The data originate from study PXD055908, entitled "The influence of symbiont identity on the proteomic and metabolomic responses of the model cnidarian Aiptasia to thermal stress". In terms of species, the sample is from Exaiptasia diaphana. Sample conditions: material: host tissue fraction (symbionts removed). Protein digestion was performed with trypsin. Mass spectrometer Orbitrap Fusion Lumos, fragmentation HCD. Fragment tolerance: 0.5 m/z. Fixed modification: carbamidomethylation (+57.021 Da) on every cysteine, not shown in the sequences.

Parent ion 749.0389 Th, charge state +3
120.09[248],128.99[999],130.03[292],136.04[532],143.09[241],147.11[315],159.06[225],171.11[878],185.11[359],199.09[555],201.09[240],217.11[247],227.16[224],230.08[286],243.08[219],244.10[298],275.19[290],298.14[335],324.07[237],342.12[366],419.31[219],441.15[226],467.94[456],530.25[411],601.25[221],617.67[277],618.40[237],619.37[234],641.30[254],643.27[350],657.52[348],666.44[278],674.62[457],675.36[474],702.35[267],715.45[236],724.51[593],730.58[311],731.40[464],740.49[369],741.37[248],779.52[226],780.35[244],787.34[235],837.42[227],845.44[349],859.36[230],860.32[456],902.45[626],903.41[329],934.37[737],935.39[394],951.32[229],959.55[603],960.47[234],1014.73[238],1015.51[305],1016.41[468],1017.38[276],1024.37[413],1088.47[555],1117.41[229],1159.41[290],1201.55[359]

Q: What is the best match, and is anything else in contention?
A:
* VVENDDLGYDEHSAEALIKK (99%)

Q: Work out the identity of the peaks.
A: {"171.11": "a2", "902.45": "y16++", "959.55": "y17++", "199.09": "b2", "136.04": "immonium Y", "1024.37": "y18++", "147.11": "y1", "275.19": "y2", "702.35": "y12++", "787.34": "y14++", "859.36": "y8", "837.42": "b15++"}

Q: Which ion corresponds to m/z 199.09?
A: m/z 199.09 = b2; the first 2 residues (VV), charge 1+.

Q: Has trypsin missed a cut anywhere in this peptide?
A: The number of missed sites is 1: after K19.